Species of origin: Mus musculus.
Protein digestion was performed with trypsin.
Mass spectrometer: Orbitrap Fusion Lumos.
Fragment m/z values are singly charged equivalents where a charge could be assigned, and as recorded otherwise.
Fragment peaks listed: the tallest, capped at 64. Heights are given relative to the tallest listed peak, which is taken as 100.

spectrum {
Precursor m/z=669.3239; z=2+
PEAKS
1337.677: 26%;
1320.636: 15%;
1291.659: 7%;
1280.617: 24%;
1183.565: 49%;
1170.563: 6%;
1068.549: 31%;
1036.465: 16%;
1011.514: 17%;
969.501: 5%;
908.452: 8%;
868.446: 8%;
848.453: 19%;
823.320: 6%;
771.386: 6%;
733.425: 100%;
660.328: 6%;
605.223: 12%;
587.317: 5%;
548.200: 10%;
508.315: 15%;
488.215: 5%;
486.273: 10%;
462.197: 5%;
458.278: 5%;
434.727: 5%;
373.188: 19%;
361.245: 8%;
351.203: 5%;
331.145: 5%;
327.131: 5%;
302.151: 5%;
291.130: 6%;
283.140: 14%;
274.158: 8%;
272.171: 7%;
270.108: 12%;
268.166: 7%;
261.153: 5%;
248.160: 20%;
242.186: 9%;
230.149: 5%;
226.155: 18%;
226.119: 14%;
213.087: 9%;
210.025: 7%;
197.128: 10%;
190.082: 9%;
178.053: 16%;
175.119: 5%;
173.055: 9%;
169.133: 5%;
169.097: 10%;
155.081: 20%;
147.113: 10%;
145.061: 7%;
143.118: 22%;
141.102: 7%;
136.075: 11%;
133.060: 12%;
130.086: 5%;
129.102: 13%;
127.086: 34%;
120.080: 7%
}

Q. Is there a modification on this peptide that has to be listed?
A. Yes, it is modified: deamidation on N3.

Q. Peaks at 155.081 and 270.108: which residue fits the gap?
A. The residue mass of asparagine (N) with deamidation is 115.027, which matches the gap of 115.027.

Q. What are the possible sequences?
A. GPN[+0.9840]GYDPQFITK
Reliability: 99%

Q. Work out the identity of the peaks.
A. 147.11 [y1], 248.16 [y2], 361.25 [y3], 508.32 [y4], 733.43 [y6], 848.45 [y7], 1011.51 [y8], 1183.57 [y10], 1280.62 [y11], 155.08 [b2], 270.11 [b3], 327.13 [b4], 605.22 [b6], 129.10 [y1-H2O], 130.09 [y1-NH3], 230.15 [y2-H2O], 127.09 [a2], 145.06 [internal-N[+0.9840]G-CO], 173.06 [internal-N[+0.9840]G], 213.09 [internal-PN[+0.9840]], 226.12 [internal-PQ], 373.19 [internal-PQF], 486.27 [internal-PQFI], 488.22 [internal-DPQF], 548.20 [internal-PN[+0.9840]GYD], 587.32 [internal-PQFIT], 120.08 [immonium F], 136.08 [immonium Y]

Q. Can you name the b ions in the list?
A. b2, b3, b4 and b6.

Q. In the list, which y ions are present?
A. y1, y2, y3, y4, y6, y7, y8, y10 and y11.

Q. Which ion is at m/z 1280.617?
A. m/z 1280.617, ion y11, the last 11 residues (PNGYDPQFITK), charge 1+.

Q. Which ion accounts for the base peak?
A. The identity of the m/z 733.425 peak is y6: the last 6 residues (PQFITK), charge 1+.